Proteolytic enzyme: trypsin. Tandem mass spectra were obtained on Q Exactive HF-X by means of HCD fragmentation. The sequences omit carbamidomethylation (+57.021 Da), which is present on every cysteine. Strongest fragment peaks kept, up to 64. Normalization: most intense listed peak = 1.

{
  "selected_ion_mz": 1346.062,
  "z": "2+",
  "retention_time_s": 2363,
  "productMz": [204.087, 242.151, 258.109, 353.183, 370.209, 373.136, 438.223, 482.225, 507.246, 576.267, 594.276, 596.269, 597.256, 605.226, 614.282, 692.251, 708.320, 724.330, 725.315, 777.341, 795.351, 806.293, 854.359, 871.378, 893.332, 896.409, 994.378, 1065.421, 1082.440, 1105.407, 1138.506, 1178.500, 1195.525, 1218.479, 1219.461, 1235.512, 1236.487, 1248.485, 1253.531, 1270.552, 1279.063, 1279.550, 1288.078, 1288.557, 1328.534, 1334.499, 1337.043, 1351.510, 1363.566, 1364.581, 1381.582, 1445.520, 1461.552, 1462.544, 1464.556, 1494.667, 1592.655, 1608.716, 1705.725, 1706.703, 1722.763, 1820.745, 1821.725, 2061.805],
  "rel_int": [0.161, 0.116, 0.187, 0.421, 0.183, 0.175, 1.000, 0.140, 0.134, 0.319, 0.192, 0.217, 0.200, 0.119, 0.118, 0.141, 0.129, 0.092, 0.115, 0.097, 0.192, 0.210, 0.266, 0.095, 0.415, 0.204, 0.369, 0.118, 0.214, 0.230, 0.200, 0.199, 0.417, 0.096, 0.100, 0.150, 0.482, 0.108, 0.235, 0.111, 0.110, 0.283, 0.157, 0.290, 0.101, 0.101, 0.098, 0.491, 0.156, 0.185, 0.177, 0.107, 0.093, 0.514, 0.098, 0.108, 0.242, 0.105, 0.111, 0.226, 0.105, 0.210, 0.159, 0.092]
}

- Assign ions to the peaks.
  438.223: y3 +PCR(+6), 605.226: y4 +S(ph), 692.251: y5 +S, 806.293: y6 +N, 893.332: y7 +S, 994.378: y8 +T, 1236.487: y10 +NQ, 1351.510: y11 +D, 1592.655: y13 +LQ, 1706.703: y14 +N, 1820.745: y15 +N, 242.151: b2 +QL, 370.209: b3 +Q, 614.282: b5 +ED, 871.378: b7 +QE, 507.246: y4-H3PO4, 594.276: y5-H3PO4, 708.320: y6-H3PO4, 795.351: y7-H3PO4, 896.409: y8-H3PO4, 1105.407: y9-NH3, 1138.506: y10-H3PO4, 1218.479: y10-H2O, 1219.461: y10-NH3, 1253.531: y11-H3PO4, 1334.499: y11-NH3, 1381.582: y12-H3PO4, 1461.552: y12-H2O, 1462.544: y12-NH3, 1494.667: y13-H3PO4, 1608.716: y14-H3PO4, 1722.763: y15-H3PO4, 353.183: b3-NH3, 482.225: b4-NH3, 596.269: b5-H2O, 597.256: b5-NH3, 724.330: b6-H2O, 725.315: b6-NH3, 854.359: b7-NH3, 1082.440: b9-NH3, 1195.525: b10-NH3, 1337.043: prec-H2O 2+, 258.109: int QE, 373.136: int QED

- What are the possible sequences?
  QLQEDQENNLQDNQTSNSS(ph)PCR(+6)
Estimated probability: 0.99
Competing matches: -

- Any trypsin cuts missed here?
  Missed sites: 0.

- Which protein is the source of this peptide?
  PHD finger protein 3 (PHF3, Q92576), residues 1596 to 1617.